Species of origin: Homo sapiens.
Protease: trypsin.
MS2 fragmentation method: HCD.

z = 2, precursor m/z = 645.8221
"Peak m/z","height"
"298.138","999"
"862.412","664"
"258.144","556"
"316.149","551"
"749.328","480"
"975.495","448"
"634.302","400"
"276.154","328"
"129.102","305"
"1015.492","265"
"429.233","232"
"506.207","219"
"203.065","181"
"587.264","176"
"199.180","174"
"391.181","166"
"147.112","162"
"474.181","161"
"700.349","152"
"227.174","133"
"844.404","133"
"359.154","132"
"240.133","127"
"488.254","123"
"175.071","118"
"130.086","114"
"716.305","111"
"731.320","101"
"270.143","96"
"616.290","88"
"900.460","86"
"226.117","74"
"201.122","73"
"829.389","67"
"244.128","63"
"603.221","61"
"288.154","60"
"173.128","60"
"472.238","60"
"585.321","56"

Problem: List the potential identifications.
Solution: DSLLLDKDN[+0.9840]EK
Posterior probability: 99%

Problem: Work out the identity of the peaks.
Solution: y(1)-18 = 129.102; y(1)-17 = 130.086; y(1) = 147.112; int. SL-28 = 173.128; a(2) = 175.071; int. LL-28 = 199.180; int. SL = 201.122; b(2) = 203.065; int. LL = 227.174; int. DK = 244.128; y(2)-18 = 258.144; y(2) = 276.154; a(3) = 288.154; b(3)-18 = 298.138; b(3) = 316.149; int. DKD = 359.154; y(3) = 391.181; b(4) = 429.233; int. LDKD = 472.238; int. DKDN[+0.9840] = 474.181; y(8)(2+) = 488.254; y(4) = 506.207; y(5)-18 = 616.290; y(5) = 634.302; y(6)-18 = 731.320; y(6) = 749.328; y(7)-18 = 844.404; y(7) = 862.412; b(8) = 900.460; y(8) = 975.495; b(9) = 1015.492